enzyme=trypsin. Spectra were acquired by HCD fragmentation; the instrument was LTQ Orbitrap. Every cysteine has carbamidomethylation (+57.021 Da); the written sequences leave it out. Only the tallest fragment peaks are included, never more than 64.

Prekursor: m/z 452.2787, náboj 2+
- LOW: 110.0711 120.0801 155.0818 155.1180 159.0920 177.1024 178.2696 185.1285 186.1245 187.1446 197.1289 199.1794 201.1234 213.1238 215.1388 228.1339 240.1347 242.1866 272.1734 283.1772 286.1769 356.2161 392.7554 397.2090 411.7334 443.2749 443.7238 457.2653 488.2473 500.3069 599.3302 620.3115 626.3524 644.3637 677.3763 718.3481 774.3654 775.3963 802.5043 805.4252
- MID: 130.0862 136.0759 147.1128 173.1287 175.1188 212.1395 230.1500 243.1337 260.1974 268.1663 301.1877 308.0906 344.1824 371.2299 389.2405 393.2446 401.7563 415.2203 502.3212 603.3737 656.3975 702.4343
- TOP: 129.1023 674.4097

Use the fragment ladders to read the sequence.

The precursor sits at m/z 452.2787 with charge 2+, so the neutral mass is 902.543 Da.

y-ion ladder, read starting at the C-terminus, from H2O plus a proton (19.018):
y1 147.1128: +128.0950 = K
y2 260.1974: +113.0846 = L/I
y3 389.2405: +129.0431 = E
y4 502.3212: +113.0807 = L/I
y5 603.3737: +101.0525 = T
y6 674.4097: +71.0360 = A
y7 802.5043: +128.0946 = K
Gap from the last y ion to MH+: 101.05 = T

Reading from the N-terminal end, the b series starts at a proton (1.007):
b2 230.1500: +229.1427 = maybe K + T; order not shown
b3 301.1877: +71.0377 = A
b ion 644.3637: +343.1760 = an unresolved gap
What is left from the last b ion to MH+ less water: 241.18 = maybe K + L/I; order not shown

The assignment is TKATIELK, and calculation gives its mass as 902.544 Da. The steps do not tell L from I, so the letters chosen there are not shown by the ladders.

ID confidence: near certain, 99%
Peak identities: {"y1-H2O": 129.1023, "y1-NH3": 130.0862, "y1": 147.1128, "TI-CO internal": 187.1446, "TI-H2O internal": 197.1289, "b2-H2O": 212.1395, "b2-NH3": 213.1238, "TI internal": 215.1388, "b2": 230.1500, "y2-H2O": 242.1866, "IE internal": 243.1337, "y2": 260.1974, "ATI-H2O internal": 268.1663, "b3-H2O": 283.1772, "ATI internal": 286.1769, "b3": 301.1877, "TIE internal": 344.1824, "IEL internal": 356.2161, "y3-H2O": 371.2299, "y3": 389.2405, "y7-H2O++": 392.7554, "y7-NH3++": 393.2446, "y7++": 401.7563, "ATIE internal": 415.2203, "precursor-H2O++": 443.2749, "TIEL internal": 457.2653, "y4": 502.3212, "y5": 603.3737, "b6-H2O": 626.3524, "b6": 644.3637, "y6-H2O": 656.3975, "y6": 674.4097, "y7": 802.5043}